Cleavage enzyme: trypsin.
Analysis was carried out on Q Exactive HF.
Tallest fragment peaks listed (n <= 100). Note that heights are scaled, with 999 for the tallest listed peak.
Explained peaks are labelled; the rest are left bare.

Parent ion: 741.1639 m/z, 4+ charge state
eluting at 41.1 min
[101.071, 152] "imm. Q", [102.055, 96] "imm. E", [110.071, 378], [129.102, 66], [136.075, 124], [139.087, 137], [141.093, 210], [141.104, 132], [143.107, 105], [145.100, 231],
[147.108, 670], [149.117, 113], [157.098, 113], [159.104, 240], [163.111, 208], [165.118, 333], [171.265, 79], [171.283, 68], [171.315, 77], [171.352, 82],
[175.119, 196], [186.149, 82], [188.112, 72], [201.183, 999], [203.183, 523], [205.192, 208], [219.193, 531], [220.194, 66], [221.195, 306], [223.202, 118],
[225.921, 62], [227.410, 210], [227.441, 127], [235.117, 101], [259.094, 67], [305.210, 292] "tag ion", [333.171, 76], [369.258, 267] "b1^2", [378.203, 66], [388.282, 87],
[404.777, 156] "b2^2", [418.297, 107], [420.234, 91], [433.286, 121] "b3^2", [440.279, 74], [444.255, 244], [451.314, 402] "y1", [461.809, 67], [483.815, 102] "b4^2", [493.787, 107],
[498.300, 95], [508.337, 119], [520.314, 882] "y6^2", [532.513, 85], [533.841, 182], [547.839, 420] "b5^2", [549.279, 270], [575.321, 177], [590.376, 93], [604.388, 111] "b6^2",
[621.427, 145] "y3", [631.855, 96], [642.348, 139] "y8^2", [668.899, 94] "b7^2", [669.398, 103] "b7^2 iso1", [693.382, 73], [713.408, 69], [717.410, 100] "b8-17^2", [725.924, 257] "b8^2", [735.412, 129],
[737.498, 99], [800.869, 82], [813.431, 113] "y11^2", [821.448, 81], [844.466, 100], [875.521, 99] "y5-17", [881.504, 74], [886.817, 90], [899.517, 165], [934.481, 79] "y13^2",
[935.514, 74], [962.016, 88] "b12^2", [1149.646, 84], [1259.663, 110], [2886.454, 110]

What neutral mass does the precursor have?
2960.626 Da. Working: subtract the proton mass 1.00728 from the m/z, then multiply by 4.

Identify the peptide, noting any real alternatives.
(itraq8)-K(itraq8)AGTQIENIDEDFRDGLK(itraq8) (confidence 0.99)

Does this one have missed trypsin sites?
2 in total, after K1 and R14.

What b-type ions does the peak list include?
b1, b2, b3, b4, b5, b6, b7, b8 and b12.

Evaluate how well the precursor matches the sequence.
The m/z calculates to 741.1657, so the error is -2.4 ppm.

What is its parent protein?
Actinin alpha 4 (ACTN4, A0A452E7A9), residues 66 to 83; the same sequence is also encoded elsewhere (other genes: 1).